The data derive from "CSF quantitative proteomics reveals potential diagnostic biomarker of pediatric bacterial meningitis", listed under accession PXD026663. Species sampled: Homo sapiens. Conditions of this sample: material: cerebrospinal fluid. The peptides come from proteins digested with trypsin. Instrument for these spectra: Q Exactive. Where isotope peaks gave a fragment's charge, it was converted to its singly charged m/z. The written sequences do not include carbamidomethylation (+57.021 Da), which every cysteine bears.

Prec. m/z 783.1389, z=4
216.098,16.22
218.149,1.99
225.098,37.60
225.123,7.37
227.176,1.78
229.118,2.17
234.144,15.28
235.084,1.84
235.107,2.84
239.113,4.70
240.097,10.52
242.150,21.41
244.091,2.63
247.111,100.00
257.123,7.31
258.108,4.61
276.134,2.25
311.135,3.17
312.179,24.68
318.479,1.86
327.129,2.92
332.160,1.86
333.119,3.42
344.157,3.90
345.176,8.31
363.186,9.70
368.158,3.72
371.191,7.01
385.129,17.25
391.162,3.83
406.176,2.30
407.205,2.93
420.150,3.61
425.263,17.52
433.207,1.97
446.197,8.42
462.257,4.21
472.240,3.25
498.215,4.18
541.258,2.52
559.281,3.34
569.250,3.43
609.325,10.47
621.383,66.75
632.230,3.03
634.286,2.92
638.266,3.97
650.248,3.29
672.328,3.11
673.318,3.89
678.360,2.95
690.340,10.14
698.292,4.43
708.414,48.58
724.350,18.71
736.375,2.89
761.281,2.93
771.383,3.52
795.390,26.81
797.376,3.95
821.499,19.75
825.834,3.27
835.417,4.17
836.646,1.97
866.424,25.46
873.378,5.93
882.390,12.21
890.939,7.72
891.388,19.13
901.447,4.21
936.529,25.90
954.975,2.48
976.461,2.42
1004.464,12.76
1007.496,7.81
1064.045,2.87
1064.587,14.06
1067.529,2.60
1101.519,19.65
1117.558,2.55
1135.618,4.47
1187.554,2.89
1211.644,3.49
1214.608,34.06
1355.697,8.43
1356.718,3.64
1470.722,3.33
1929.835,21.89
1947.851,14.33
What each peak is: 312.179 is y2 +HR | 425.263 is y3 +I | 621.383 is y5 +PV | 708.414 is y6 +S | 821.499 is y7 +L | 936.529 is y8 +D | 1064.587 is y9 +Q | 1211.644 is y10 +F | 1355.697 is y12 +GS | 678.360 is y12²⁺ | 1470.722 is y13 +D | 771.383 is y14²⁺ +A | 835.417 is y15²⁺ +Q | 242.150 is b2 +LQ | 371.191 is b3 +E | 472.240 is b4 +T | 559.281 is b5 +S | 673.318 is b6 +N | 891.388 is b7 +W[Dioxidation] | 1004.464 is b8 +L | 1117.558 is b9 +L | 890.939 is y16-NH3²⁺ | 954.975 is y17-NH3²⁺ | 225.123 is b2-NH3 | 541.258 is b5-H2O | 873.378 is b7-H2O | 1187.554 is b10-NH3 | 244.091 is int. ADG | 344.157 is int. SQQ | 391.162 is int. FQD | 420.150 is int. SNW[Dioxidation]
Assignment: LQETSNW[Dioxidation]LLSQQQADGSFQDLSPVIHR
Match probability: 90%
Modified residues: dioxidation on W7 | Elemental formula: C135H209N39O47 | Monoisotopic mass: 3128.5163 Da | Source protein: Complement C4-B (C4B, P0C0L5) | Measured neutral mass: 3128.526 Da | Residues whose order the peaks leave open: L1-Q2, S10-Q12, G16-S17, P23-V24, H26-R27